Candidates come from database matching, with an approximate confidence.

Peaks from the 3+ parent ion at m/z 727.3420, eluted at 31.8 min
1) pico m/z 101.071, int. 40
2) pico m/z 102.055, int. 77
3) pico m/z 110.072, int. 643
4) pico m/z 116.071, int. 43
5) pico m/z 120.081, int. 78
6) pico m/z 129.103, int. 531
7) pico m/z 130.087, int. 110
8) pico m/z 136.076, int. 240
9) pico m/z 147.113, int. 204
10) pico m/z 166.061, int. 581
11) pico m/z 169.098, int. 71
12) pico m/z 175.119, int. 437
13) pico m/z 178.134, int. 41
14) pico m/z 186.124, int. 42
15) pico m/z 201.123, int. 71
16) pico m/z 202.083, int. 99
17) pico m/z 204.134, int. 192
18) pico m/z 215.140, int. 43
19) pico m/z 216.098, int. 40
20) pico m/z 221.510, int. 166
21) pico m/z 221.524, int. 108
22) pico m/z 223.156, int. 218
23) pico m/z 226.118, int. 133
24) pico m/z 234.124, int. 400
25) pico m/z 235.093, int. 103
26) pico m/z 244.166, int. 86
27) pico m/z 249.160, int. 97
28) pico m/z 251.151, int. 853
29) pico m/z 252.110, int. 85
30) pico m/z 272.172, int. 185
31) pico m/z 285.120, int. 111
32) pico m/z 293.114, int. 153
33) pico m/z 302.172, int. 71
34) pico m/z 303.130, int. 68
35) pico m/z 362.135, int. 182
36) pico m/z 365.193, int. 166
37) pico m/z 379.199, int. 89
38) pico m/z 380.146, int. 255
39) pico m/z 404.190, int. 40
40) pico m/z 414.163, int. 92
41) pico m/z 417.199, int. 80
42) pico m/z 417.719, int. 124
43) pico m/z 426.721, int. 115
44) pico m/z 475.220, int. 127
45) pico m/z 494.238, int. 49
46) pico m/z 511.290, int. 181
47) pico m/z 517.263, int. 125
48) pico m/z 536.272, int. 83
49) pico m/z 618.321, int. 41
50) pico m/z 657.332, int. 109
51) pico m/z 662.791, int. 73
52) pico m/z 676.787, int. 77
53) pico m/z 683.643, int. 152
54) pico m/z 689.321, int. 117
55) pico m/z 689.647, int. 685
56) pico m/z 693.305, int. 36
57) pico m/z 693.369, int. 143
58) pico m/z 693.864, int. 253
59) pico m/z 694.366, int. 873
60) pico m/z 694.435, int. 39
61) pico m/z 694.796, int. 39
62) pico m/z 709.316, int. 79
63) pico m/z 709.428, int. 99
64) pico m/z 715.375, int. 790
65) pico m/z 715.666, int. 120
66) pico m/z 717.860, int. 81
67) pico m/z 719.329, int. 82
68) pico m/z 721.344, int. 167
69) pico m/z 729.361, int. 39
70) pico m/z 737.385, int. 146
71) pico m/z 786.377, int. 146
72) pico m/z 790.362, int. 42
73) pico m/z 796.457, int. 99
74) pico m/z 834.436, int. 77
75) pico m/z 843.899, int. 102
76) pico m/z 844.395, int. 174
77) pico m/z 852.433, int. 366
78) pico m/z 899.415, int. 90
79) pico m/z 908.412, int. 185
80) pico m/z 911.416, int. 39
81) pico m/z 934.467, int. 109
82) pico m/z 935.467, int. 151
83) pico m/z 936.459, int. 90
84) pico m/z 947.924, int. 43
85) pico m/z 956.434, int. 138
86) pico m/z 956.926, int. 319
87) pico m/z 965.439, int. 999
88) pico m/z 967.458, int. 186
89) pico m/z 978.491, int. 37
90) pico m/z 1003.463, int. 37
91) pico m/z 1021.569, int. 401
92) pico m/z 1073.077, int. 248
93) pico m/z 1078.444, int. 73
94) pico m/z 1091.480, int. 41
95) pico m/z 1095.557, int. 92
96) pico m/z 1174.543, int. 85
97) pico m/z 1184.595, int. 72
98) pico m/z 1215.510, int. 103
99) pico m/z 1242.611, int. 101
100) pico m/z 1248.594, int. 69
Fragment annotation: 175.119: y1 +R | 404.190: y3 +ND | 618.321: y5 +TL | 715.375: y6 +P | 852.433: y7 +H | 426.721: y7^2 | 967.458: y8 +D | 1095.557: y9 +K | 1242.611: y10 +F | 729.361: y12^2 +SQ | 786.377: y13^2 +N | 843.899: y14^2 +D | 908.412: y15^2 +E | 965.439: y16^2 +N | 689.647: y17^3 +H | 251.151: b2 +IH | 365.193: b3 +N | 494.238: b4 +E | 1003.463: b17^2 | 417.719: y7-H2O^2 | 899.415: y15-H2O^2 | 956.434: y16-H2O^2 | 956.926: y16-NH3^2 | 223.156: a2 | 721.344: precursor-H2O^3 | 202.083: int(NS) | 215.140: int(TL) | 216.098: int(SQ) | 252.110: int(HN) | 101.071: immonium Q | 102.055: immonium E | 110.072: immonium H | 120.081: immonium F | 844.395: y14^2 M+1
Sequences that fit:
  IHNEDNSQFKDHPTLNDR - very high
Elemental formula: C91H138N30O33 | Calculated monoisotopic mass: 2179.0043 Da | Mass error: -0.0 ppm | Explained intensity: 45% | Taxon: Homo sapiens

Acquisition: The origin of the sample is Homo sapiens. Experimental condition: material: bladder tissue; method: LC-MS/MS, Q Exactive HF. Proteolysis was carried out with trypsin. These are HCD spectra.